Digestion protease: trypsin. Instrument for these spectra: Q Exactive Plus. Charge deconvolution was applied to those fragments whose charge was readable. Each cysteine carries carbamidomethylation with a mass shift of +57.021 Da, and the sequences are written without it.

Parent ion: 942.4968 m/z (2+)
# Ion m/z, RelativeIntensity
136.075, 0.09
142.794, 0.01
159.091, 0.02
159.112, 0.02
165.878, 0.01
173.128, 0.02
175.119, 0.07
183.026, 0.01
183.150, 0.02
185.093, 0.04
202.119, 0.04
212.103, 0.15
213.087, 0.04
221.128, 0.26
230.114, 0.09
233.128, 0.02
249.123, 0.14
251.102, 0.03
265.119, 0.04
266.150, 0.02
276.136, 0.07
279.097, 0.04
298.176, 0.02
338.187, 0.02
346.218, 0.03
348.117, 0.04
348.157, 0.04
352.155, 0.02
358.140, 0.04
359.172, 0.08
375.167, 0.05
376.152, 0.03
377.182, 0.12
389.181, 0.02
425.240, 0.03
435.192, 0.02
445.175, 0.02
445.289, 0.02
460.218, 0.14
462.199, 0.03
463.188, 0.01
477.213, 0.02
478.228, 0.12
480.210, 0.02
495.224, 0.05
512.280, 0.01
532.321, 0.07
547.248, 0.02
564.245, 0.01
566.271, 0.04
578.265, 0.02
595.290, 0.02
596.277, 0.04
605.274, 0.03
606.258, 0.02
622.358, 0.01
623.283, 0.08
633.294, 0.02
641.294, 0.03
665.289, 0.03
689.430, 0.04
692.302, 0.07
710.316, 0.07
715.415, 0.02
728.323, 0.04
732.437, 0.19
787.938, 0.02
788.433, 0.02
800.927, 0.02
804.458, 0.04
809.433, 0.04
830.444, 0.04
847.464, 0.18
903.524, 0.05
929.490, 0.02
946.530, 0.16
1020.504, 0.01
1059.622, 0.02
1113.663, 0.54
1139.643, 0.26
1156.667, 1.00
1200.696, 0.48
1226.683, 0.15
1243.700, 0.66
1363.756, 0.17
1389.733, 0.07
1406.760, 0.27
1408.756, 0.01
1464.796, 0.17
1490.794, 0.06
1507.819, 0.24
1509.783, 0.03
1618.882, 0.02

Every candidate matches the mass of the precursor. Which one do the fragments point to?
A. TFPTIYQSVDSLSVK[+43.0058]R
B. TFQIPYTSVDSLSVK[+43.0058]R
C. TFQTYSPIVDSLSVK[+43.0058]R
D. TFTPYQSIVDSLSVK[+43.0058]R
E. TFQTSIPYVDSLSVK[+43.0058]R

The answer is TFQTYSPIVDSLSVK[+43.0058]R, option C. b and y ions that find a matching peak: 8 for A, 10 for B, 18 for C, 9 for D and 12 for E.

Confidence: 90%
Identified fragments: 136.075 = Imm-Y | 175.119 = y1+ | 185.093 = internal-SP | 202.119 = internal-QT-CO | 212.103 = internal-QT-H2O | 221.128 = a2+ | 230.114 = internal-QT | 249.123 = b2+ | 251.102 = internal-YS | 265.119 = internal-TY | 276.136 = internal-FQ | 298.176 = internal-SPI | 346.218 = y2+ | 348.157 = internal-YSP | 359.172 = b3-H2O+ | 377.182 = b3+ | 425.240 = internal-PIVD | 445.289 = y3+ | 460.218 = b4-H2O+ | 478.228 = b4+ | 480.210 = internal-QTYS | 532.321 = y4+ | 622.358 = y11++ | 623.283 = b5-H2O+ | 641.294 = b5+ | 710.316 = b6-H2O+ | 715.415 = y6-NH3+ | 728.323 = b6+ | 732.437 = y6+ | 809.433 = y14-H2O++ | 830.444 = y7-NH3+ | 847.464 = y7+ | 946.530 = y8+ | 1020.504 = b9-NH3+ | 1059.622 = y9+ | 1139.643 = y10-NH3+ | 1156.667 = y10+ | 1226.683 = y11-NH3+ | 1243.700 = y11+ | 1389.733 = y12-NH3+ | 1406.760 = y12+ | 1490.794 = y13-NH3+ | 1507.819 = y13+